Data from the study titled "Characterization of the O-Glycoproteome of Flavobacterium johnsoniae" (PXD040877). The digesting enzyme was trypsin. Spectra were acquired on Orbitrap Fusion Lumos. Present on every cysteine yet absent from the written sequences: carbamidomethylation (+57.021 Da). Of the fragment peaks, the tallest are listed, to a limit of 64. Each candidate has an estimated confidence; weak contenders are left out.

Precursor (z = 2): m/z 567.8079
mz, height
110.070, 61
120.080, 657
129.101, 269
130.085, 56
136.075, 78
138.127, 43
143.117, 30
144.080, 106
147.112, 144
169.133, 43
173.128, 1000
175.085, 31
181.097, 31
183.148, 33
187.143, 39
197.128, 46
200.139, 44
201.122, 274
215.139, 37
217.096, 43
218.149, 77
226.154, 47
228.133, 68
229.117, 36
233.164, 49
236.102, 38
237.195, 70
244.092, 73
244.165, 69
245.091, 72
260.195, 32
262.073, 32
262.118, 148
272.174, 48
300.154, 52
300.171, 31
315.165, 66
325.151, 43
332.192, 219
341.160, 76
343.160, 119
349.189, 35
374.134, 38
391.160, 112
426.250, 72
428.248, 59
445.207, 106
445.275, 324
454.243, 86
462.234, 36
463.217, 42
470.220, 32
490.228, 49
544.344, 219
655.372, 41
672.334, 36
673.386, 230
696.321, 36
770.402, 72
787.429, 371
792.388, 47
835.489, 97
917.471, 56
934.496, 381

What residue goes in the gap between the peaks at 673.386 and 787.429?
Gap of 114.043 observed, consistent with residue mass 114.043 for asparagine (N).

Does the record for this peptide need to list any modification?
No, none to report.

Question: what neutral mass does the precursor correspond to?
A neutral mass of 1133.601 Da follows from (m/z − 1.00728) × 2.

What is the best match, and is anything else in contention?
SLFNEVLNAK
Match confidence: 0.99
Lower-ranked matches: none

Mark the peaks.
120.08 (imm. F); 129.10 (y1-H2O); 130.09 (y1-NH3); 147.11 (y1); 173.13 (a2); 200.14 (y2-H2O); 201.12 (b2); 218.15 (y2); 228.13 (LN internal); 229.12 (EV internal); 244.09 (NE internal); 262.12 (FN internal); 315.17 (y3-NH3); 325.15 (NEV-H2O internal); 332.19 (y3); 343.16 (NEV internal); 391.16 (FNE internal); 428.25 (y4-NH3); 445.21 (b4-NH3); 445.28 (y4); 462.23 (b4); 490.23 (FNEV internal); 544.34 (y5); 655.37 (y6-H2O); 672.33 (b6-H2O); 673.39 (y6); 770.40 (y7-NH3); 787.43 (y7); 917.47 (b8); 934.50 (y8)

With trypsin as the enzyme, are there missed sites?
None.